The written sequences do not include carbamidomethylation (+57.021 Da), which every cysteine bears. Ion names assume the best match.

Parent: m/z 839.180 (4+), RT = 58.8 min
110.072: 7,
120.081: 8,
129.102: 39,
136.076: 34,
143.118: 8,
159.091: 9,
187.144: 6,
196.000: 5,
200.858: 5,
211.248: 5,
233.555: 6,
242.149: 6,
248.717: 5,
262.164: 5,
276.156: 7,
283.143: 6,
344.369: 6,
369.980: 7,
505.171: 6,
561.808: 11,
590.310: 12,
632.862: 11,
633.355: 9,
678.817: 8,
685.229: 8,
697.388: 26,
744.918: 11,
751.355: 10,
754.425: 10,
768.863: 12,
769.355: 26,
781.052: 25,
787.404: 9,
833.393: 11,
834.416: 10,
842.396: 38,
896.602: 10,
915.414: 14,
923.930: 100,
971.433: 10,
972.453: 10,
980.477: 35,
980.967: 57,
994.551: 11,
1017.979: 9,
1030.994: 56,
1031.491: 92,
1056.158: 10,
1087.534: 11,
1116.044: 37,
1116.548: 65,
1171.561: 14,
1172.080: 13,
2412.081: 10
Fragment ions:
110.072: imm(H)
120.081: imm(F)
129.102: y1-H2O
136.076: imm(Y)
159.091: imm(W)
242.149: int. LQ
276.156: y2
561.808: b9(2+)
678.817: y11-NH3(2+)
697.388: b12(2+)
744.918: b13-H2O(2+)
768.863: y12(2+)
787.404: y6
833.393: y13-H2O(2+)
834.416: precursor-H2O(4+)
842.396: y13(2+)
915.414: y14-NH3(2+)
923.930: y14(2+)
980.477: y15(2+)
994.551: b8
1030.994: y16(2+)
1031.491: y16(2+) isotope
1087.534: y17(2+)
1116.044: y18(2+)
1116.548: y18(2+) isotope
1171.561: y19-NH3(2+)
Candidate sequences:
* YKKFWAGLQGLTIYFYNSNRDFQHVEK at M+1 - 0.90
PTMs: none; Molecular formula: C159H226N40O41; Backbone bonds with an ion: 10 of 26; Taxon: Homo sapiens; Neutral mass: 3352.691 Da (M+1 peak)

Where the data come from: The sample is from Homo sapiens. The fragmentation method was HCD.